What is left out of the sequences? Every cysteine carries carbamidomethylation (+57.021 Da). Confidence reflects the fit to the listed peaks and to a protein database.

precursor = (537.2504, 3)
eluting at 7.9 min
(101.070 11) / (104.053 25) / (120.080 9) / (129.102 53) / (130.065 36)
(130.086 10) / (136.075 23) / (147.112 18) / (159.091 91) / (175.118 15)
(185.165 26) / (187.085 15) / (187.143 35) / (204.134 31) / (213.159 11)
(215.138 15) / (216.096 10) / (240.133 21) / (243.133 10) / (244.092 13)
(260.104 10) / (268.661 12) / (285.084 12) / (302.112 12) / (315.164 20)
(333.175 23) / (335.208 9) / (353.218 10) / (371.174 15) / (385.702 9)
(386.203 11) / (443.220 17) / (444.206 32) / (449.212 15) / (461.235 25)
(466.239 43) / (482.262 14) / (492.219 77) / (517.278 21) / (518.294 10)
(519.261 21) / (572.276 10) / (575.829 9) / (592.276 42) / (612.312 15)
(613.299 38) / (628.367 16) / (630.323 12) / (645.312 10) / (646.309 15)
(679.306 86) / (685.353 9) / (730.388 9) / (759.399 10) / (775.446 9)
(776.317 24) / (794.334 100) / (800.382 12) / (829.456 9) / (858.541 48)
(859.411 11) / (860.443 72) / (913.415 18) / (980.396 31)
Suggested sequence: QKIEMWDSMQEGK
Confidence: almost certain
Modified residues: none; Calculated monoisotopic mass: 1608.7276 Da; Explained intensity: 54%; Bond coverage: 8 of 12
Peak labels: 147.112: y1; 204.134: y2; 333.175: y3; 461.235: y4; 592.276: y5; 679.306: y6; 794.334: y7; 980.396: y8; 630.323: b5; 129.102: y1-H2O; 130.086: y1-NH3; 315.164: y3-H2O; 443.220: y4-H2O; 444.206: y4-NH3; 776.317: y7-H2O; 240.133: b2-NH3; 120.080: b2-H2O 2+; 353.218: b3-NH3; 482.262: b4-NH3; 612.312: b5-H2O; 613.299: b5-NH3; 913.415: b7-H2O; 101.070: a1; 215.138: IE-CO internal; 243.133: IE internal; 260.104: MQ internal; 302.112: WD internal; 104.053: immonium M; 159.091: immonium W

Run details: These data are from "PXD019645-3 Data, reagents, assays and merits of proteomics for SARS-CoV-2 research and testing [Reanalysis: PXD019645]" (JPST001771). Sample conditions: material: cells. Digested with trypsin. Instrument | Orbitrap Fusion Lumos.